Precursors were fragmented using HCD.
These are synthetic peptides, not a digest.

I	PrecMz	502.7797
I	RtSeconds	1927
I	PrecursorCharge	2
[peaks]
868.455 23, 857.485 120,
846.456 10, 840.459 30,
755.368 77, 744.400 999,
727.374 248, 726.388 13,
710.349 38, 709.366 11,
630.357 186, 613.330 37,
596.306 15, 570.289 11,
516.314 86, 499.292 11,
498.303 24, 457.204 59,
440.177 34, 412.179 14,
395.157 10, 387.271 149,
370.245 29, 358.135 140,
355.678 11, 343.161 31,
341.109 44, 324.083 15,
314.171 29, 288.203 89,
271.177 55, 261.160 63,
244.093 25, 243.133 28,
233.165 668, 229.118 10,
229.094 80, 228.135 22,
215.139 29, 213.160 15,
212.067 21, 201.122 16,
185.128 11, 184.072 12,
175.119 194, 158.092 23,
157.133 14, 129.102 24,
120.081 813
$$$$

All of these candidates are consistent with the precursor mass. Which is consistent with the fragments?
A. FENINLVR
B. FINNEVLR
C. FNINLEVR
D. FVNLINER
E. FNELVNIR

B
Matched b and y fragment ions: 3 for A, 8 for B, 4 for C, 2 for D and 3 for E.

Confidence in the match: secure
Assignments: imm. F (120.08), y1-NH3 (158.09), y1 (175.12), int. EV-CO (201.12), int. VL (213.16), int. IN (228.14), int. NN (229.09), int. EV (229.12), a2 (233.17), int. NE (244.09), b2 (261.16), y2-NH3 (271.18), y2 (288.20), int. NEV (343.16), int. NNE (358.14), y3-NH3 (370.25), y3 (387.27), int. NNEV (457.20), y4-H2O (498.30), y4-NH3 (499.29), y4 (516.31), y5-NH3 (613.33), y5 (630.36), y6-H2O (726.39), y6-NH3 (727.37), y6 (744.40), y7-NH3 (840.46), y7 (857.49)